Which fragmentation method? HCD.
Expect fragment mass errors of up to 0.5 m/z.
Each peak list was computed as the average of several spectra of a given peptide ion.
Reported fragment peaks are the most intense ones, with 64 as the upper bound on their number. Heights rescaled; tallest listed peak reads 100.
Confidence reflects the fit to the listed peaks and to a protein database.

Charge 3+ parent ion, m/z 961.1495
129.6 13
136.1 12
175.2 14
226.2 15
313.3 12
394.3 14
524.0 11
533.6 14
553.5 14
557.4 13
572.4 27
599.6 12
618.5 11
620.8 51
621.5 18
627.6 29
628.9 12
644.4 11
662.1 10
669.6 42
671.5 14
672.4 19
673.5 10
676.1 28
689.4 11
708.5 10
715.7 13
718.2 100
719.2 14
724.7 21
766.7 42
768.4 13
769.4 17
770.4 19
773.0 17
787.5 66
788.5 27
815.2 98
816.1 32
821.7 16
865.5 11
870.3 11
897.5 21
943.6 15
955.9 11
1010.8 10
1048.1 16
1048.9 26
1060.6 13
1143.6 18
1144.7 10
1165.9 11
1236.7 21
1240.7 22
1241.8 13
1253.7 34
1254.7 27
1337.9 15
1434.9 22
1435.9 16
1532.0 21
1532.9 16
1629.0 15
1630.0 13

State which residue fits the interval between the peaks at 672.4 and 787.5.
It works out to 115.1, which fits aspartate (D) (residue mass 115.0).

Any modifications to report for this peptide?
Modifications to report: none.

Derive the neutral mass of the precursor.
(m/z − 1.00728) × 3 = 2880.427 Da.

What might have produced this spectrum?
RREDDDPQLQPPPPPPPPANNPPPSR
Estimated probability: 0.99

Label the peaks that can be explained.
  175.2 y_1
  553.5 y_5
  524.0 y_10²⁺
  1143.6 y_11
  572.4 y_11²⁺
  1240.7 y_12
  620.8 y_12²⁺
  1337.9 y_13
  669.6 y_13²⁺
  1434.9 y_14
  718.2 y_14²⁺
  1532.0 y_15
  766.7 y_15²⁺
  1629.0 y_16
  815.2 y_16²⁺
  1048.1 y_20²⁺
  313.3 b_2
  557.4 b_4
  672.4 b_5
  787.5 b_6
  394.3 b_6²⁺
  1253.7 b_10
  627.6 b_10²⁺
  676.1 b_11²⁺
  724.7 b_12²⁺
  773.0 b_13²⁺
  821.7 b_14²⁺
  769.4 b_6-H2O
  770.4 b_6-NH3
  1236.7 b_10-NH3
  644.4 a_5
  870.3 b_15²⁺ or y_17-H2O²⁺
  673.5 b_5+i
  788.5 b_6+i
  1144.7 y_11+i
  1241.8 y_12+i
  1254.7 b_10+i
  1435.9 y_14+i
  1532.9 y_15+i
  1630.0 y_16+i